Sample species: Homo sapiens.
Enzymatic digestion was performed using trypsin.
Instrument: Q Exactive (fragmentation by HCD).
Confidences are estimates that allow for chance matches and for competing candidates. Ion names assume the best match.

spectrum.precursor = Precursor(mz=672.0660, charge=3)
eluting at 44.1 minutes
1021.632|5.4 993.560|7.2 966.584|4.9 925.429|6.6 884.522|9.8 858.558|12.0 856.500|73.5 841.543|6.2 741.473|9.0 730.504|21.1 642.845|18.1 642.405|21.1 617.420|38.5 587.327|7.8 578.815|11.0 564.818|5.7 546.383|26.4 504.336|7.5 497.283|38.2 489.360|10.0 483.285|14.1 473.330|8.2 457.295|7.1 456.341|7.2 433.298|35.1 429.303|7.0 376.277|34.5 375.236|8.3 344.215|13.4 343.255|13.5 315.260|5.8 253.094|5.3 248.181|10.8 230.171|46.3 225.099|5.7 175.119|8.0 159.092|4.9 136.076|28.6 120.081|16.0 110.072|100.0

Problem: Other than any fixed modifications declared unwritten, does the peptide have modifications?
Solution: Yes, a TMT 6/10/11-plex tag on the N-terminus and a TMT 6/10/11-plex tag on K14.

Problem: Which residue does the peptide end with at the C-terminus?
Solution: K (lysine).

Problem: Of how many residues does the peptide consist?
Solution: Residues: 14.

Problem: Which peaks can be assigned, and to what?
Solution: 376.277 [y1 +K[TMT6plex]], 433.298 [y2 +G], 546.383 [y3 +L], 617.420 [y4 +A], 730.504 [y5 +L], 858.558 [y6 +Q], 1021.632 [y7 +Y], 343.255 [b1 +[TMT6plex]-L], 456.341 [b2 +L], 642.405 [b4 +GE], 741.473 [b5 +V], 856.500 [b6 +D], 993.560 [b7 +H], 497.283 [b7(2+)], 578.815 [b8(2+) +Y], 642.845 [b9(2+) +Q], 841.543 [y6-NH3], 315.260 [a1], 225.099 [int(DH-CO)], 253.094 [int(DH)], 110.072 [immonium H], 136.076 [immonium Y], 230.171 [intact tag]

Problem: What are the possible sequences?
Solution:
#1 [TMT6plex]-LLGEVDHYQLALGK[TMT6plex]	0.99

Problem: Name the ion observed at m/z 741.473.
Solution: The identity of the m/z 741.473 peak is b5: the first 5 residues (LLGEV), charge 1+.